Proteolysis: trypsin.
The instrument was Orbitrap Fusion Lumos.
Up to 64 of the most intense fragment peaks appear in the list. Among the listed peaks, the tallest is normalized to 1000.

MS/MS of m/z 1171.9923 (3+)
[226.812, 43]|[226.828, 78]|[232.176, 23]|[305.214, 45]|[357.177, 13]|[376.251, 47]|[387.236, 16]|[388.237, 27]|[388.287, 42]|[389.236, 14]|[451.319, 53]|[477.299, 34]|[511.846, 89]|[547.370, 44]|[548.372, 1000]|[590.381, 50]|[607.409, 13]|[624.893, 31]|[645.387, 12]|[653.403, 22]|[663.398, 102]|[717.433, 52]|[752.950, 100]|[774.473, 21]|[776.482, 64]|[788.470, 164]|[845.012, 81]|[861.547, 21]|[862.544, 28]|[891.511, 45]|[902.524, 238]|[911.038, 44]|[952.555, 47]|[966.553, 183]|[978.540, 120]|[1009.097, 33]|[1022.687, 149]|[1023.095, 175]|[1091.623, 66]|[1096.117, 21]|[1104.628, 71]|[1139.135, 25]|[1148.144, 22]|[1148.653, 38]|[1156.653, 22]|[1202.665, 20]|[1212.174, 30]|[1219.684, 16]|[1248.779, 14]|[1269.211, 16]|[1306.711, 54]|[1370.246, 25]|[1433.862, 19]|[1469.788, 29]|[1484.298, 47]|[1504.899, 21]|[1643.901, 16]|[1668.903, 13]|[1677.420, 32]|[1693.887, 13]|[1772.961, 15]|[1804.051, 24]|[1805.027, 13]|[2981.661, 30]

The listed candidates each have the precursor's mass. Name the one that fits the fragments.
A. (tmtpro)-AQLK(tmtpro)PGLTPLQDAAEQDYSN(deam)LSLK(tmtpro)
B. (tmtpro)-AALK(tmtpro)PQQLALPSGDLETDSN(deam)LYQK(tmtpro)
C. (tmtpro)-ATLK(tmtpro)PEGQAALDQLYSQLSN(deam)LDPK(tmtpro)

C - (tmtpro)-ATLK(tmtpro)PEGQAALDQLYSQLSN(deam)LDPK(tmtpro).

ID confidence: very high
Fragment assignments:
  305.214 intact tag
  357.177 internal LDQ
  376.251 b_1
  451.319 y_1
  477.299 b_2
  511.846 b_4²⁺
  548.372 y_2
  590.381 b_3
  624.893 b_6²⁺
  645.387 y_3-H2O
  653.403 b_7²⁺
  663.398 y_3
  717.433 b_8²⁺
  752.950 b_9²⁺
  776.482 y_4
  788.470 b_10²⁺
  845.012 b_11²⁺
  891.511 y_5
  902.524 b_12²⁺
  966.553 b_13²⁺
  978.540 y_6
  1022.687 b_4
  1023.095 b_14²⁺
  1091.623 y_7
  1096.117 b_15-NH3²⁺
  1104.628 b_15²⁺
  1139.135 b_16-H2O²⁺
  1148.144 b_16²⁺
  1148.653 b_16²⁺ isotope
  1202.665 y_8-NH3
  1212.174 b_17²⁺
  1219.684 y_8
  1248.779 b_6
  1306.711 y_9
  1433.862 b_8
  1469.788 y_10
  1504.899 b_9
  1693.887 y_12-NH3
  1804.051 b_12